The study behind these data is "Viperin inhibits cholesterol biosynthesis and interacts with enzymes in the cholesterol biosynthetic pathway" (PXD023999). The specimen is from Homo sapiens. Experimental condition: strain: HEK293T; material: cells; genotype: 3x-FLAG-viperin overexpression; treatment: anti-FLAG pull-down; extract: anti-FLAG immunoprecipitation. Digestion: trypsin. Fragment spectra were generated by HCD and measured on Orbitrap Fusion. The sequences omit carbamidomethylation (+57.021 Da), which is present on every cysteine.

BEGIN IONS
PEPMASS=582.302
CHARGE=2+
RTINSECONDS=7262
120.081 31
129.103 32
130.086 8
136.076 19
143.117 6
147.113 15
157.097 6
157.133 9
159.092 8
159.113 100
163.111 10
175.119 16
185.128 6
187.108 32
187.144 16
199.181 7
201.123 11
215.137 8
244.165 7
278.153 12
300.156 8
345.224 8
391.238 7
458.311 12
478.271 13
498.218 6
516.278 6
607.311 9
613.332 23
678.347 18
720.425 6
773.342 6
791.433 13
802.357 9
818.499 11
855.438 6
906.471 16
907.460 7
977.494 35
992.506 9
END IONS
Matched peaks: y1 at 147.113; y2 at 278.153; y3 at 391.238; y4 at 478.271; y5 at 607.311; y6 at 678.347; y7 at 791.433; y8 at 906.471; y9 at 977.494; b2 at 187.108; y1-H2O at 129.103; y1-NH3 at 130.086; a2 at 159.113; internal-LA-CO at 157.133; internal-LA at 185.128; internal-SI at 201.123; internal-ADL at 300.156
Suggested sequence: SVADLAESIMK
Estimated confidence: 99%
Could also be: none in contention
Elemental formula: C49H86N12O18S
Theoretical neutral mass: 1162.5904 Da
Neutral mass: 1162.589 Da
Termini: one end was not made by the enzyme
Residues whose order the peaks leave open: S1-V2